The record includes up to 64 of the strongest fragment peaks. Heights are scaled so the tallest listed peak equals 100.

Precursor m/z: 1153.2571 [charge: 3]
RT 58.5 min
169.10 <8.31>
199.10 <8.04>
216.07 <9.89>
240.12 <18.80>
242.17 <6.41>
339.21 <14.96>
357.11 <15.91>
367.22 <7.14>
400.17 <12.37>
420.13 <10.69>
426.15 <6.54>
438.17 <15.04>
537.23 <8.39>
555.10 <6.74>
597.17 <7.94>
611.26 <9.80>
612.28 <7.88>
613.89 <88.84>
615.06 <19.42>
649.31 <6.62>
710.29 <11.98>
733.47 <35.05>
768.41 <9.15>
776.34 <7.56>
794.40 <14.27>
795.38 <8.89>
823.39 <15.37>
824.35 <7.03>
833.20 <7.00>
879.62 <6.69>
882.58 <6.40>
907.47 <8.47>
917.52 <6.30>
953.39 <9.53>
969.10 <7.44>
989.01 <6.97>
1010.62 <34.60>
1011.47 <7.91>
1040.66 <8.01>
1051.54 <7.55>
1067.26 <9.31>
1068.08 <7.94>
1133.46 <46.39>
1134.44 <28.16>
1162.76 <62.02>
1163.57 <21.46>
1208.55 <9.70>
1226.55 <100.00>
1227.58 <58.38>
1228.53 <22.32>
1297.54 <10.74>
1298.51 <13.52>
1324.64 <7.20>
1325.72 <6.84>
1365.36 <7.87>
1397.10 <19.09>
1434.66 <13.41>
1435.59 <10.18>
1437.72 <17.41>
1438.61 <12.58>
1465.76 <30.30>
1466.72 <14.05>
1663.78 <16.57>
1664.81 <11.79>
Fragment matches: b2-NH3 (199.10); b2 (216.07); b4 (400.17); b6-H2O (597.17); y11²⁺ (613.89); y12²⁺ (649.31); y14²⁺ (733.47); b9 (953.39); y20²⁺ (1010.62); b10 (1040.66); y21²⁺ (1067.26); y11-H2O or b12-NH3 (1208.55); y11 (1226.55); y11+i (1227.58); y12 (1297.54); b13 (1324.64); b13+i (1325.72); b14 (1437.72); b14+i (1438.61); y14 (1465.76); y14+i (1466.72); y16 (1663.78); y16+i (1664.81)
Call: SQPSSQPLQSGQVLPSATPTPAAPPTSQQELQAK with an M+1 precursor
Confidence: fairly high
Runners-up: none
Theoretical neutral mass: 3455.7532 Da
Intensity explained: 49%
Bond coverage: 10 of 33
Measured neutral mass: 3456.749 Da (M+1 peak)
Residues whose order the peaks leave open: S1-Q2, P3-S4, S5-Q9, G11-V13, P15-T18, P19-T20, P21-A22, P24-K34

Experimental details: Protease used: trypsin. Instrument = Orbitrap Fusion; fragmentation = HCD. Fragments were measured at unit resolution, so match them within 0.5 m/z.